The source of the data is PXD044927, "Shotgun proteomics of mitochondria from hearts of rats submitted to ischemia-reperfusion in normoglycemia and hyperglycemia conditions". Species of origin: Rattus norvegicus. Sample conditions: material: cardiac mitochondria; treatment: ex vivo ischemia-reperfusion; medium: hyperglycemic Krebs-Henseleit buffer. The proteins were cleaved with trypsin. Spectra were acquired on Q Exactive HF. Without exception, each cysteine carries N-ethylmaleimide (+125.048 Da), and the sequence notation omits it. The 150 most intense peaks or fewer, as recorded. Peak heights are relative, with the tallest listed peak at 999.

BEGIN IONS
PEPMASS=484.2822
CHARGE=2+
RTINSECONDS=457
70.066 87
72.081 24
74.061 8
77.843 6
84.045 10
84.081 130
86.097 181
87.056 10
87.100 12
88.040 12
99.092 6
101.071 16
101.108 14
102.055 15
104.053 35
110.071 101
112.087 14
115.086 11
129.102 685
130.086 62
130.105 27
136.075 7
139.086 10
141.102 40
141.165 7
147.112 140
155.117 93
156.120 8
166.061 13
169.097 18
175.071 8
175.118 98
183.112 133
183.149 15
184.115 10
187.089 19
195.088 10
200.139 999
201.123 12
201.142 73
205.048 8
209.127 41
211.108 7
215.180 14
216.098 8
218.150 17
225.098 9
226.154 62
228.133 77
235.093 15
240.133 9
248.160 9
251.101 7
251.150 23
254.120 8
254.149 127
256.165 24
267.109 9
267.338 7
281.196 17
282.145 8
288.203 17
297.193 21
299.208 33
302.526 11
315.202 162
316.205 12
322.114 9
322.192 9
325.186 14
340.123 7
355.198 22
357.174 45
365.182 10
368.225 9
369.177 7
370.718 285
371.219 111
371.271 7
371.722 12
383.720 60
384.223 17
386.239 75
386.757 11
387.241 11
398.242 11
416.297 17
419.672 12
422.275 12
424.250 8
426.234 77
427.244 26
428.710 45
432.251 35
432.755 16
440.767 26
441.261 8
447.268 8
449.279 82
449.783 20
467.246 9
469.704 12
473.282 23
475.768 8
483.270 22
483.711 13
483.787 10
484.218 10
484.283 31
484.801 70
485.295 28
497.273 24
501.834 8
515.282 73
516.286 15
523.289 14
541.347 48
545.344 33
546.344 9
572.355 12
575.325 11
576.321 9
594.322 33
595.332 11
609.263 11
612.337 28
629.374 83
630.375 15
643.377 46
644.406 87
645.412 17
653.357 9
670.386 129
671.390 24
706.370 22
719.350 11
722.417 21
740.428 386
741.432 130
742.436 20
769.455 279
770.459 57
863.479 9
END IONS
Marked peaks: 147.112 y1, 218.150 y2, 315.202 y3, 386.239 y4, 515.282 y5, 643.377 y6, 322.192 y6 2+, 740.428 y7, 370.718 y7 2+, 228.133 b2, 325.186 b3, 653.357 b6, 129.102 y1-H2O, 130.086 y1-NH3, 201.123 y2-NH3, 368.225 y4-H2O, 497.273 y5-H2O, 722.417 y7-H2O, 211.108 b2-NH3, 87.056 a1, 200.139 a2, 297.193 a3, 475.768 precursor-NH3 2+, 484.283 precursor 2+, 141.102 internal AP-CO, 169.097 internal AP, 226.154 internal PK, 240.133 internal APA, 355.198 internal PKE, 369.177 internal EAPA, 426.234 internal PKEA, 523.289 internal PKEAP, 594.322 internal PKEAPA, 70.066 imm P, 84.045 imm E-H2O, 84.081 imm K-NH3, 86.097 imm L/I, 101.108 imm K, 102.055 imm E, 87.100 imm L/I isotope, 130.105 y1-H2O isotope, 201.142 a2 isotope, 316.205 y3 isotope, 371.219 y7 2+ isotope, 371.722 y7 2+ 2nd isotope, 387.241 y4 isotope, 516.286 y5 isotope, 741.432 y7 isotope, 742.436 y7 2nd isotope
Candidate: NIPKEAPAK (99%)
Theoretical neutral mass: 966.5498 Da
Error: +0.0 ppm
Explained intensity: 62%
Bonds covered: 7 of 8
Order not shown by the fragments: N1-I2